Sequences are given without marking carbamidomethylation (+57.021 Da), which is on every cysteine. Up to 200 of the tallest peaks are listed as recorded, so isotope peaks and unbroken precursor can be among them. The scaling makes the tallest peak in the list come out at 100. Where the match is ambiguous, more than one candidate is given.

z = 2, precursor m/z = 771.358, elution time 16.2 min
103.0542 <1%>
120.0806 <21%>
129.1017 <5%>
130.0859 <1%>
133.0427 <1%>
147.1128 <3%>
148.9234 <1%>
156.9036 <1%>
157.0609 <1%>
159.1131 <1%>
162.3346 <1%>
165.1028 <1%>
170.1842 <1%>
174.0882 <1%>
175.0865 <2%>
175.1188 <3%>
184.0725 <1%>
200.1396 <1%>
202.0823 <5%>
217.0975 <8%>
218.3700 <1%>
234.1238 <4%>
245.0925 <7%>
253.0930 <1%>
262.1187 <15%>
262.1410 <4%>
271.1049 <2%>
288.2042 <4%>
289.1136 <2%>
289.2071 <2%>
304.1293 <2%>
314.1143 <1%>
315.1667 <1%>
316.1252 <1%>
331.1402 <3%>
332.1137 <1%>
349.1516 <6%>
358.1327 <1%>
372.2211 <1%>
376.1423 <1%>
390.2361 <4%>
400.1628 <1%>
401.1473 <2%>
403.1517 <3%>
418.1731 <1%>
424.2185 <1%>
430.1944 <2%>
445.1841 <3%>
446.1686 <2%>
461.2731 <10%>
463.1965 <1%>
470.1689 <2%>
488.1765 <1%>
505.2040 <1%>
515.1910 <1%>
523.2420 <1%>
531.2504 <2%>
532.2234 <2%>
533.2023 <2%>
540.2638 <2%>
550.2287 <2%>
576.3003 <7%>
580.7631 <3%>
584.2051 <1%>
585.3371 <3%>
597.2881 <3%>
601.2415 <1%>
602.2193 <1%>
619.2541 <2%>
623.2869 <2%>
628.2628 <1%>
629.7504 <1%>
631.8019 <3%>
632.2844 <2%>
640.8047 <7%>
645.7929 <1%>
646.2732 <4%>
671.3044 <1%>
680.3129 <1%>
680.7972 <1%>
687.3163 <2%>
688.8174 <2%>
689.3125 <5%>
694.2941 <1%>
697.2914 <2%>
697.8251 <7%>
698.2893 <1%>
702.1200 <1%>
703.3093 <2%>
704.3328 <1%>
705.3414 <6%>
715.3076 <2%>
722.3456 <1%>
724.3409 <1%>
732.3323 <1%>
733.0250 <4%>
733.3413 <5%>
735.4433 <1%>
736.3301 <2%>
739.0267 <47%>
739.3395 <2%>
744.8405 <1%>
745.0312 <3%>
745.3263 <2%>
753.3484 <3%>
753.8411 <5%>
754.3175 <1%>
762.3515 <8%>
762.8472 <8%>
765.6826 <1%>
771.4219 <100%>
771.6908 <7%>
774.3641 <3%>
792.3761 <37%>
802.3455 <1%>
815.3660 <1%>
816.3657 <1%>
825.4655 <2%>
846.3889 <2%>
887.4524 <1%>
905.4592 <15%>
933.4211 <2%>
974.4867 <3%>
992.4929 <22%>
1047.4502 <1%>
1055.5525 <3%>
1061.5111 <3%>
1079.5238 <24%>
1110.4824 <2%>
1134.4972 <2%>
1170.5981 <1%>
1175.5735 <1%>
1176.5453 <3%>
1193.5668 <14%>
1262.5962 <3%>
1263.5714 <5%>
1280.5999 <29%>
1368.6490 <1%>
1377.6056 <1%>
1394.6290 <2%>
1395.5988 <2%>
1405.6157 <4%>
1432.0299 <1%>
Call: FNSNSSISEDAKDK
Estimated probability: 0.99
Not ruled out: none
Calculated monoisotopic mass: 1540.7005 Da
Share of listed intensity explained: 47%
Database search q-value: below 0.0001
Protein: Eukaryotic porin, putative (TGME49_218280, A0A125YIH2)
Ion assignments: 120.0806 [imm(F)]; 129.1017 [y1-18]; 130.0859 [y1-17]; 147.1128 [y1]; 174.0882 [int NS-28]; 184.0725 [int NS-18]; 200.1396 [int AK]; 202.0823 [int NS]; 234.1238 [a2]; 245.0925 [b2-17]; 262.1187 [b2]; 262.1410 [y2]; 271.1049 [int SNS-18]; 289.1136 [int SNS]; 315.1667 [int DAK]; 316.1252 [int NSN]; 331.1402 [b3-18]; 349.1516 [b3]; 372.2211 [y3-18]; 390.2361 [y3]; 430.1944 [int DAKD]; 445.1841 [b4-18]; 446.1686 [b4-17]; 461.2731 [y4]; 463.1965 [b4]; 533.2023 [b5-17]; 540.2638 [y10^2]; 550.2287 [b5]; 576.3003 [y5]; 597.2881 [y11^2]; 619.2541 [b6-18]; 631.8019 [y12-18^2]; 632.2844 [b12-17^2]; 640.8047 [y12^2]; 688.8174 [y13-18^2]; 697.8251 [y13^2]; 705.3414 [y6]; 732.3323 [b7-18]; 762.3515 [parent-18^2]; 762.8472 [parent-17^2]; 774.3641 [y7-18]; 792.3761 [y7]; 887.4524 [y8-18]; 905.4592 [y8]; 974.4867 [y9-18]; 992.4929 [y9]; 1061.5111 [y10-18]; 1079.5238 [y10]; 1176.5453 [y11-17]; 1193.5668 [y11]; 1262.5962 [y12-18]; 1377.6056 [b13-18]; 1394.6290 [y13]; 1395.5988 [b13]

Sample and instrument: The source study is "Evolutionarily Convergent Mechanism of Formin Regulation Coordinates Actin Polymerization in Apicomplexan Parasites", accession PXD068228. The sample was obtained from Toxoplasma gondii ME49. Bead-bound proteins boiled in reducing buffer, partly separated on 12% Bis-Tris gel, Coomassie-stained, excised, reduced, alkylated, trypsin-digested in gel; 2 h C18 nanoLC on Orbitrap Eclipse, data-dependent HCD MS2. The sample: strain: ME49; extract: in-gel tryptic digest. The digestion used trypsin. MS used: Orbitrap Eclipse.